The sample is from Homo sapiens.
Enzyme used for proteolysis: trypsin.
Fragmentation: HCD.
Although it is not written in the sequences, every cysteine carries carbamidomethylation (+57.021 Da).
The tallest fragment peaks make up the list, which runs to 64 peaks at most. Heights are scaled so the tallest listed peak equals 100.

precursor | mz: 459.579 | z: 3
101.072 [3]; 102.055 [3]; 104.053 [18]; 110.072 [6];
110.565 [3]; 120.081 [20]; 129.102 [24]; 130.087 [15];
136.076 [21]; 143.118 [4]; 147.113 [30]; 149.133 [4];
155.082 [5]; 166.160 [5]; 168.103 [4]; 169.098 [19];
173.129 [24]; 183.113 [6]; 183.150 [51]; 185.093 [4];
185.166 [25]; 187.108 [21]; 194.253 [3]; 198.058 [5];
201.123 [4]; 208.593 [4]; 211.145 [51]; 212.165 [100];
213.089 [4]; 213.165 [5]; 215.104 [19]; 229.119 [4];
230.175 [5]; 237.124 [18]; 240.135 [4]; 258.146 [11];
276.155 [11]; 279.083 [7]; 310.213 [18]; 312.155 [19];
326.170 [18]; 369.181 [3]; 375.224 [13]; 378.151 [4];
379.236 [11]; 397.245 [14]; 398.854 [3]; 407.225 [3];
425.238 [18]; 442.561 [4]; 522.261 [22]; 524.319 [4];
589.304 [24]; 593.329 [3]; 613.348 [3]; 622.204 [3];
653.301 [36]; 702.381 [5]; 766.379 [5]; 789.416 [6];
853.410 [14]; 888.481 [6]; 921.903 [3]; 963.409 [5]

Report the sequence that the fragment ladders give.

The precursor is at m/z 459.579, its charge is 3+, and its neutral mass is 1375.715 Da.

y ladder, read from the C-terminal end, beginning with water plus a proton (19.018):
y1 147.113: +128.095 = K
y2 276.155: +129.042 = E
y3 375.224: +99.069 = V
y4 522.261: +147.037 = M(+15.99)
y5 653.301: +131.040 = M
y6 766.379: +113.078 = L/I
y7 853.410: +87.031 = S
Remaining mass between the last y ion and MH+: 523.31 = a gap that this step does not resolve

b series, N-terminal residue first, counted from a proton (1.007):
b2 215.104: +214.097 = a gap that may be D + V (this step gives no order)
b3 312.155: +97.051 = P
b4 425.238: +113.083 = L/I

b 425.238 plus y 853.410 differs from the neutral mass plus two protons by 99.08 = V

What the steps support is (214.097 Da)PLVSLMM[+15.9949]VEK; they leave the rest open. Each L may be isoleucine.

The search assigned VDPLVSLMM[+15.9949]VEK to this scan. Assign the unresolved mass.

VD weighs 214.095, for the gap of 214.097.
Whole peptide: calculated 1375.709 Da, measured 1375.715.

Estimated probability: 0.98
Peak assignments:
102.055 E immonium
104.053 M immonium
129.102 y1-H2O
130.087 y1-NH3
147.113 y1
187.108 a2
215.104 b2
258.146 y2-H2O
276.155 y2
310.213 internal PLV
312.155 b3
326.170 internal DPL
375.224 y3
378.151 internal MM[+15.9949]V
397.245 a4
407.225 b4-H2O
425.238 b4
522.261 y4
589.304 y5-CH4SO
593.329 b6-H2O
653.301 y5
702.381 y6-CH4SO
766.379 y6
789.416 y7-CH4SO
853.410 y7
888.481 y8-CH4SO